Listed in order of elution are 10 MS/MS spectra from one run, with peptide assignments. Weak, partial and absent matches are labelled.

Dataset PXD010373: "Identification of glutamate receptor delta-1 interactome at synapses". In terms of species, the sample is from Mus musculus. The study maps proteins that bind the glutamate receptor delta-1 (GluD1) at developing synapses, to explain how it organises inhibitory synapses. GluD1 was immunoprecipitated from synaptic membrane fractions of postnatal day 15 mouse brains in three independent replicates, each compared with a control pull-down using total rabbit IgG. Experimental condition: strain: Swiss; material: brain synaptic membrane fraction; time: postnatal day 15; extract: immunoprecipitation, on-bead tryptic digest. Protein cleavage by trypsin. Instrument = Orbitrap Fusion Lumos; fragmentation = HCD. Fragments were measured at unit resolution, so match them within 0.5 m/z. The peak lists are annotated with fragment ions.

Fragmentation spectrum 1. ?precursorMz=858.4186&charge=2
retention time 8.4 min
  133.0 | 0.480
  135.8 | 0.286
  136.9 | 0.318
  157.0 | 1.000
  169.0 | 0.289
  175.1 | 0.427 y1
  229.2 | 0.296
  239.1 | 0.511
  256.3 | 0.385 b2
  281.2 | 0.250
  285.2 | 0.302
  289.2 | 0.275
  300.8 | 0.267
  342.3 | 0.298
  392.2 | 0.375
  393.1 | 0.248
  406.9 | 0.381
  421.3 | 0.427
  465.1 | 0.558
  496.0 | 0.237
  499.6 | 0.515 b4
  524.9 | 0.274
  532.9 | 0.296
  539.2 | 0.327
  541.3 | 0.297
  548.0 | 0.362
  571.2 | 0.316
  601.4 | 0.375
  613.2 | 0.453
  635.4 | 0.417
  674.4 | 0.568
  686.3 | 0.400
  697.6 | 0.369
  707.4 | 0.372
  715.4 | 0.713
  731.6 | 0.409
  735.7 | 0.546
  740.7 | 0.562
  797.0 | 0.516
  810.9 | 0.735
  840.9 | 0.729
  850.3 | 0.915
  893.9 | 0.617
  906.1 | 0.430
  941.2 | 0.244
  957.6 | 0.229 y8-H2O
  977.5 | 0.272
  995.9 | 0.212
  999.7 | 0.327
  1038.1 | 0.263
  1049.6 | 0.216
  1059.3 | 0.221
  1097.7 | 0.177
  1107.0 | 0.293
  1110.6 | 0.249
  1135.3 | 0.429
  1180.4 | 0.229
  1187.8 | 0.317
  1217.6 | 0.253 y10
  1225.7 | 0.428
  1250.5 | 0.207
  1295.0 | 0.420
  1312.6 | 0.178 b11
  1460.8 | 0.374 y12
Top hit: VRQDLEEAQNEQTR (65%)
Observed mass: 1714.823 Da

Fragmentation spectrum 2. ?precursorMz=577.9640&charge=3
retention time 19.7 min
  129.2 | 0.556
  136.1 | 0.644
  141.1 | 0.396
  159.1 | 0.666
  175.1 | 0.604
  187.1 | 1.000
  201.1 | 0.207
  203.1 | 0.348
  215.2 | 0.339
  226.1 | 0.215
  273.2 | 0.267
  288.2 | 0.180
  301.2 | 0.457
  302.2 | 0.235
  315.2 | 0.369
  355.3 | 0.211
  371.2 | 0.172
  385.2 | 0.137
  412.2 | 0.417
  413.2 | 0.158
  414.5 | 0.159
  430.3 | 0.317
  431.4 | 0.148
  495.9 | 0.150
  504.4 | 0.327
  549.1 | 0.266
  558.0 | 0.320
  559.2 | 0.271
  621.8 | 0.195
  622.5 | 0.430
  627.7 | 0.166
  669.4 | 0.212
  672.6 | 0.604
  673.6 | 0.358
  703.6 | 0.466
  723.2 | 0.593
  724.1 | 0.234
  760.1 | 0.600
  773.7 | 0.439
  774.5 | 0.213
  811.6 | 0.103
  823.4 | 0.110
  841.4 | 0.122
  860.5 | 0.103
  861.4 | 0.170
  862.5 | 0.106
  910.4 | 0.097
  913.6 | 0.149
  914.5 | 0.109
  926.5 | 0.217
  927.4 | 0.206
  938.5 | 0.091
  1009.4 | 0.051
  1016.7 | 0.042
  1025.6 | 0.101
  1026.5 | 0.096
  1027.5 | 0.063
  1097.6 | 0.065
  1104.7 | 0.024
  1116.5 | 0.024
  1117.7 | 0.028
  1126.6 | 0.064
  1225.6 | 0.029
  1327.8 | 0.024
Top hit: no peptide assigned
Observed mass: 1730.870 Da

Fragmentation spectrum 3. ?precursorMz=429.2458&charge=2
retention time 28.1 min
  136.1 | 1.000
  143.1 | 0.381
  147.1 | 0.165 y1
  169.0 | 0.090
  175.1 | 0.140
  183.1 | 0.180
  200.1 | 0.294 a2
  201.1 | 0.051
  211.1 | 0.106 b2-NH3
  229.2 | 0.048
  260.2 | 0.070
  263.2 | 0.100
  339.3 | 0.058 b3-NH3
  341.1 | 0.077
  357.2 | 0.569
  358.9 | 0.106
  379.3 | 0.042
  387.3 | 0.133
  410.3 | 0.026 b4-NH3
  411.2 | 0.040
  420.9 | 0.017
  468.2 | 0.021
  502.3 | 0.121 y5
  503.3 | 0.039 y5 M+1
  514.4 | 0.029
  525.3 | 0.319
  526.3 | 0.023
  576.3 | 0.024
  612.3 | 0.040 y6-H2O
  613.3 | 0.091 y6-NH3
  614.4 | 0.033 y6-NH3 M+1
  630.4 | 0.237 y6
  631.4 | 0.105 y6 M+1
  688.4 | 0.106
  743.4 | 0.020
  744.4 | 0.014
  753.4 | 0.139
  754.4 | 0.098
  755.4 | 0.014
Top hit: LNQAVANK (90%)
Molecular formula: C36H64N12O12
Explained intensity: 25%
Bonds covered: 3 of 7
Observed mass: 856.477 Da
Stretches of unproven order: L1-N2, A4-N7

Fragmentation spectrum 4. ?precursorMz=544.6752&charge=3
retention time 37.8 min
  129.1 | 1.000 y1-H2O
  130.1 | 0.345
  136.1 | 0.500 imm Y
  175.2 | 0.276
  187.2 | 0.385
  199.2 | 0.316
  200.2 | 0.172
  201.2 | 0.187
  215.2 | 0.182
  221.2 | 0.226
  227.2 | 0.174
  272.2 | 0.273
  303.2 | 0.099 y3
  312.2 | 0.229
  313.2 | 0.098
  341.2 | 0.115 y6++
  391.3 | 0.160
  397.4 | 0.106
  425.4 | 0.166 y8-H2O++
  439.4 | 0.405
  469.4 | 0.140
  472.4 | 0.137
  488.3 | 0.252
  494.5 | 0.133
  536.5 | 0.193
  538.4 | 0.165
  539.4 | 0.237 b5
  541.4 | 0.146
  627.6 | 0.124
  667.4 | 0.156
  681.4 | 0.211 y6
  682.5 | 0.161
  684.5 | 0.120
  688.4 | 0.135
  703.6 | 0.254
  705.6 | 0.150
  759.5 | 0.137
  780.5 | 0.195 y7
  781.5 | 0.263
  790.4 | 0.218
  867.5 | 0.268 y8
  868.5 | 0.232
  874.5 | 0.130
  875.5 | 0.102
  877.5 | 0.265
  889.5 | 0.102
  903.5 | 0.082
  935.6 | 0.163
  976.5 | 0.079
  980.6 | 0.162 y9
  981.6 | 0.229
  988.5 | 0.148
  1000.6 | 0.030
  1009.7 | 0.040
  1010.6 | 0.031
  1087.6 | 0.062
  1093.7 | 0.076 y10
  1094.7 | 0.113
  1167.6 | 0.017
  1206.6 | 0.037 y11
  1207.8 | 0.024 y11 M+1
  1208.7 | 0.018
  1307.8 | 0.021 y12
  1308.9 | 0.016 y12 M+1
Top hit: KVPTIILSVSYKGVK (90%)
Molecular formula: C77H134N18O20
Explained intensity: 27%
Bonds covered: 8 of 14
Taxon: Mus musculus
Observed mass: 1631.004 Da
Stretches of unproven order: K1-P3, S10-K12, G13-K15

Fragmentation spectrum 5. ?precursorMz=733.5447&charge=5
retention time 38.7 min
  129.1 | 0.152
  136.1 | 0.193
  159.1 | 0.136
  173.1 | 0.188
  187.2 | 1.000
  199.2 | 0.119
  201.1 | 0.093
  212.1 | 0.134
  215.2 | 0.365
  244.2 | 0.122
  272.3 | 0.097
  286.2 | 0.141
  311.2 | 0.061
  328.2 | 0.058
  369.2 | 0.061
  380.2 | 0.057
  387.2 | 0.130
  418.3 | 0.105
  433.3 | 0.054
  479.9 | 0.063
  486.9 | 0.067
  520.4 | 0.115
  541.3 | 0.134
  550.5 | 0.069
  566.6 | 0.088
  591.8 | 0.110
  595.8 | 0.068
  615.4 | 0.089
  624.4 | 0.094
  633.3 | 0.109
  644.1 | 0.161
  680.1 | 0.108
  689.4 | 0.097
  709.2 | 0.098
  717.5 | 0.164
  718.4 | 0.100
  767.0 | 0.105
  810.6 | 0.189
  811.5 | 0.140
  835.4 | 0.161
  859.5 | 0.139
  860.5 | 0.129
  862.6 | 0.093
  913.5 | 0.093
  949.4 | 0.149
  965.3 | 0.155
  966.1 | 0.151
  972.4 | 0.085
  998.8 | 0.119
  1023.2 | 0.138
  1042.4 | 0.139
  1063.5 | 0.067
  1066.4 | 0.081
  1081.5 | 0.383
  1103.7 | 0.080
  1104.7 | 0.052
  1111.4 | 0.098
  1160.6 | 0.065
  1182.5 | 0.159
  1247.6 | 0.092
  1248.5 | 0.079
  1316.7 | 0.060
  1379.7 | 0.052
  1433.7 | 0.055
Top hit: not identified
Observed mass: 3662.687 Da

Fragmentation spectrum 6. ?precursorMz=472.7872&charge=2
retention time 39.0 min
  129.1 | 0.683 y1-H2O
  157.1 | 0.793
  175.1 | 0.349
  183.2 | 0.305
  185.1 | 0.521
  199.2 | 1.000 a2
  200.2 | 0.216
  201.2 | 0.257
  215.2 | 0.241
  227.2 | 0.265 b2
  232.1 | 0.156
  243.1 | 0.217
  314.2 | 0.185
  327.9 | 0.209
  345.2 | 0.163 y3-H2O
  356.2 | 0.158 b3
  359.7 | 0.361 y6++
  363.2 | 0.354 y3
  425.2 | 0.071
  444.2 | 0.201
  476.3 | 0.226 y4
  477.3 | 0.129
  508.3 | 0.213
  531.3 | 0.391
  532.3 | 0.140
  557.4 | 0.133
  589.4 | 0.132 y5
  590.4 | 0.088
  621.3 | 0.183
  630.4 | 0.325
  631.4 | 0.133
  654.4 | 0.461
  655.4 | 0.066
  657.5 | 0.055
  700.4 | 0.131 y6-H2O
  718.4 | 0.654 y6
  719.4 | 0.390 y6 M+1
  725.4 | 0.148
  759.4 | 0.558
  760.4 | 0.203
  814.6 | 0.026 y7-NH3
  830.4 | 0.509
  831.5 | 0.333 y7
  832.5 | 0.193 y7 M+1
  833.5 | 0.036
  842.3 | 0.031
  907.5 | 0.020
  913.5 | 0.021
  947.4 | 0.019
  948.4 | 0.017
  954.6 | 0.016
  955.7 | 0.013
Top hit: LIEILSEK (85%)
Molecular formula: C43H77N9O14
Explained intensity: 40%
Bonds covered: 5 of 7
Taxon: Mus musculus
Observed mass: 943.560 Da
Stretches of unproven order: S6-K8

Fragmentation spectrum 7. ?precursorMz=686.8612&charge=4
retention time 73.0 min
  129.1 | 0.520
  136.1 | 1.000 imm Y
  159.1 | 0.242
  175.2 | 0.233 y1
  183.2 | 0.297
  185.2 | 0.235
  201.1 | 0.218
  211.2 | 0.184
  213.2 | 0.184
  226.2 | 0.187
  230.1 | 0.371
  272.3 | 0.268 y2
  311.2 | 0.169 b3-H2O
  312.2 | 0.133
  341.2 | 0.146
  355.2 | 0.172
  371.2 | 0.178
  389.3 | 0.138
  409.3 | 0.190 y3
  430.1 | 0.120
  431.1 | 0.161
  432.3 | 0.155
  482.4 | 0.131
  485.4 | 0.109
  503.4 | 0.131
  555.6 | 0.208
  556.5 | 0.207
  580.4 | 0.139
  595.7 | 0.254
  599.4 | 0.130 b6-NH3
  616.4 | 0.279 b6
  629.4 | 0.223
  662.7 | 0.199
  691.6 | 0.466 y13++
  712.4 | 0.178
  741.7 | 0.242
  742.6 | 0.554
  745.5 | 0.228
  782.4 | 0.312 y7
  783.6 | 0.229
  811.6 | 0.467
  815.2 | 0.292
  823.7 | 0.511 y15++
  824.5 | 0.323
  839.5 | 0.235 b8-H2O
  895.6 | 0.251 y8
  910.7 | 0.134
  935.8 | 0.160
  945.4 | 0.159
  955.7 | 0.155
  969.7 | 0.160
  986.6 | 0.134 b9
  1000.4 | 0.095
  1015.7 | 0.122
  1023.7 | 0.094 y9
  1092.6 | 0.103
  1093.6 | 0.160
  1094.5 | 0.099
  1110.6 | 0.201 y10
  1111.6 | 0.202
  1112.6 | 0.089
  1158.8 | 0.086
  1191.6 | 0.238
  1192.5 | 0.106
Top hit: LNTSEALQELYTGTISQISSAKHPR (99%)
Molecular formula: C118H194N34O41
Explained intensity: 31%
Bonds covered: 11 of 24
Taxon: Mus musculus
Observed mass: 2743.416 Da
Stretches of unproven order: L1-A6, L7-E9, Y11-T12, G13-I15, S19-K22

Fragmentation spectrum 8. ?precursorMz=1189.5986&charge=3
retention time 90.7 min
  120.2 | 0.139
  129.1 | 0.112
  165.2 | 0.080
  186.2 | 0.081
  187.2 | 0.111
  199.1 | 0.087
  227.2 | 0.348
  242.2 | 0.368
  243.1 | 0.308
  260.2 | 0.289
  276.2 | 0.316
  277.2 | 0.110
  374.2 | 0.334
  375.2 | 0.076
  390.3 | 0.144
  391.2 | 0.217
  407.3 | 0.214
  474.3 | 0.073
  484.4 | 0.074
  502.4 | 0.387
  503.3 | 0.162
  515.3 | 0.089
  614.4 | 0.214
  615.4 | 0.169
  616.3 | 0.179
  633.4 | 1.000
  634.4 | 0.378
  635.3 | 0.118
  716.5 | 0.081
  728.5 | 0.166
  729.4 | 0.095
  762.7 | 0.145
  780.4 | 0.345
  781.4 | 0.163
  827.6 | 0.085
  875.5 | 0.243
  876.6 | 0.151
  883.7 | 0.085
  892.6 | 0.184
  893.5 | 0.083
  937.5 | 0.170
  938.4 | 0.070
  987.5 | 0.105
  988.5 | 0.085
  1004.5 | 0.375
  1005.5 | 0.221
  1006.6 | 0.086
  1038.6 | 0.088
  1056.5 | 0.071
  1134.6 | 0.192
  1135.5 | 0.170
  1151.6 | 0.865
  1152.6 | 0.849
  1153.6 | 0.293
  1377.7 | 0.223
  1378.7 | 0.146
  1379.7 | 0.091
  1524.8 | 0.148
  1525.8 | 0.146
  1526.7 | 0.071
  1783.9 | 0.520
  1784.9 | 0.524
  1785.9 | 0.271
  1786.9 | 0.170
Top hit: unknown
Observed mass: 3565.774 Da

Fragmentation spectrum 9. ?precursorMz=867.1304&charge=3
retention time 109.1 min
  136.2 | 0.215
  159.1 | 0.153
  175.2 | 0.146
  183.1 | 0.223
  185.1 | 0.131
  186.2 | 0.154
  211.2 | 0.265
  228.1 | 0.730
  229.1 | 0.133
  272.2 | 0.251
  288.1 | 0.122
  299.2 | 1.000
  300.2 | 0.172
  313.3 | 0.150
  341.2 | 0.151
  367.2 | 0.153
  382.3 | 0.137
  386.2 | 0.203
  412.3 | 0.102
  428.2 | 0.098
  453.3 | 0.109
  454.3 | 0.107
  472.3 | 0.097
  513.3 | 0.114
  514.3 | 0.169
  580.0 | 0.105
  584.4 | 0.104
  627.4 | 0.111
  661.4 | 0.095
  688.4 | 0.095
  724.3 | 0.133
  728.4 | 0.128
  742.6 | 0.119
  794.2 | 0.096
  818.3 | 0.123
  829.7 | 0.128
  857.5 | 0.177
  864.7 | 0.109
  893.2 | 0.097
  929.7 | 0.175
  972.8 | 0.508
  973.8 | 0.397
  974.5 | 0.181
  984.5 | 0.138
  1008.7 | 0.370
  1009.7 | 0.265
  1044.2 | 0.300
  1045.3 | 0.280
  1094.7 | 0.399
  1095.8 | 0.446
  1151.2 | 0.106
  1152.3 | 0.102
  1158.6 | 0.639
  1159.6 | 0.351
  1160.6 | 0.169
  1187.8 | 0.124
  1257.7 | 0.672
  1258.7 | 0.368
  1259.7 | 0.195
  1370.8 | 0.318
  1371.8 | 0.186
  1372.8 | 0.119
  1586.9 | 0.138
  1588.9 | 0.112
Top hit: unassigned
Observed mass: 2598.369 Da

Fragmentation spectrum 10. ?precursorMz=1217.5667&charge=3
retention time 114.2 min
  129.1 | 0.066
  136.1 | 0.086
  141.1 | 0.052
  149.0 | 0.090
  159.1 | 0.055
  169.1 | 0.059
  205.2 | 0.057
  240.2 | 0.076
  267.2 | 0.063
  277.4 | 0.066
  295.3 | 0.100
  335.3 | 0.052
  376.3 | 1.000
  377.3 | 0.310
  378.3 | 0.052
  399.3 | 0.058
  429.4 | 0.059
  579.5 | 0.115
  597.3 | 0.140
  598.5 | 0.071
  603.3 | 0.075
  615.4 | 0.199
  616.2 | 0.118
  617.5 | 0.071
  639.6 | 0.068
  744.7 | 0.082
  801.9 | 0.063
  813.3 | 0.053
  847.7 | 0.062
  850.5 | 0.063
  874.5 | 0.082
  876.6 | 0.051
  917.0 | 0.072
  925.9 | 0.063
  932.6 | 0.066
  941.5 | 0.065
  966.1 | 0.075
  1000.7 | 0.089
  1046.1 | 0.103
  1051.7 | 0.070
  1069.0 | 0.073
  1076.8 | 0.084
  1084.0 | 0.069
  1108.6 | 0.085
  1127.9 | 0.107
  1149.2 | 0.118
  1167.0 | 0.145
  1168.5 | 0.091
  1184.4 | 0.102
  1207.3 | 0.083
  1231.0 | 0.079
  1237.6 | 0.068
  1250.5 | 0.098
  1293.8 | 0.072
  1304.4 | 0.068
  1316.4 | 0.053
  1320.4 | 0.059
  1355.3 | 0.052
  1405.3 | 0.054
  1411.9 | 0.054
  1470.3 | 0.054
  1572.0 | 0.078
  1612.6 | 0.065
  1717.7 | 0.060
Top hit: no confident match
Observed mass: 3649.678 Da